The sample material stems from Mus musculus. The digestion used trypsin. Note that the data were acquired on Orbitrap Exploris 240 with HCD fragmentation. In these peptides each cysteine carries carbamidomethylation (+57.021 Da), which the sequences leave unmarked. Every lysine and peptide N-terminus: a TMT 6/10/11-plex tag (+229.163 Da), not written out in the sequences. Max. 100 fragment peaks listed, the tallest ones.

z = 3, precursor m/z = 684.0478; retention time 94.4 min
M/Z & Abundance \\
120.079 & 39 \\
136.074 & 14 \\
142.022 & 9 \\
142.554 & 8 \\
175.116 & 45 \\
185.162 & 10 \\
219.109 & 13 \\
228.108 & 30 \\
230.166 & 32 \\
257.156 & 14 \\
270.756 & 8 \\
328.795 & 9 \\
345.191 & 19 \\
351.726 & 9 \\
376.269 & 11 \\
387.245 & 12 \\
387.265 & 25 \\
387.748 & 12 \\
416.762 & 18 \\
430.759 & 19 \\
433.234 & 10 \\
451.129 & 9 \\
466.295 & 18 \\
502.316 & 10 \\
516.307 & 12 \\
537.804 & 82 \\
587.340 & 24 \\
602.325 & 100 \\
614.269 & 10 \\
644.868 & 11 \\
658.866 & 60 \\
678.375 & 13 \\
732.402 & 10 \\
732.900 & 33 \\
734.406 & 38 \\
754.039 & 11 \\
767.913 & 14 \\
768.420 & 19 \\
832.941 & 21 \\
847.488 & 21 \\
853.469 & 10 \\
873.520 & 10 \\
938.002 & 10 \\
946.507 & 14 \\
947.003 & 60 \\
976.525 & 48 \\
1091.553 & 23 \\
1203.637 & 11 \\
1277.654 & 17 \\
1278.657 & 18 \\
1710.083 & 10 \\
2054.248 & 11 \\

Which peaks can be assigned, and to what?
imm. F 120.079
y1+ 175.116
FA internal 219.109
intact tag 230.166
y2-NH3+ 257.156
b1+ 345.191
b2++ 351.726
b3++ 387.245
y3+ 387.265
b3++ iso1 387.748
b4++ 430.759
y4+ 516.307
b6++ 537.804
y5+ 587.340
b7++ 602.325
b8++ 658.866
p-NH3+++ 678.375
b9++ 732.402
y6+ 734.406
b10++ 767.913
b10++ iso1 768.420
y7+ 847.488
y13++ 853.469
y8+ 976.525
y9+ 1091.553
b7+ 1203.637
y11+ 1277.654
y11+ iso1 1278.657

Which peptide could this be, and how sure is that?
{"N[Deamidated]KASVDELFAEIVR": 0.99}

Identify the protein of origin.
Ras-related protein Rap-2b (Rap2b, P61226), residues 149 to 162.

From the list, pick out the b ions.
b1, b2, b3, b4, b6, b7, b8, b9 and b10.

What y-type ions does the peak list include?
y1, y3, y4, y5, y6, y7, y8, y9, y11 and y13.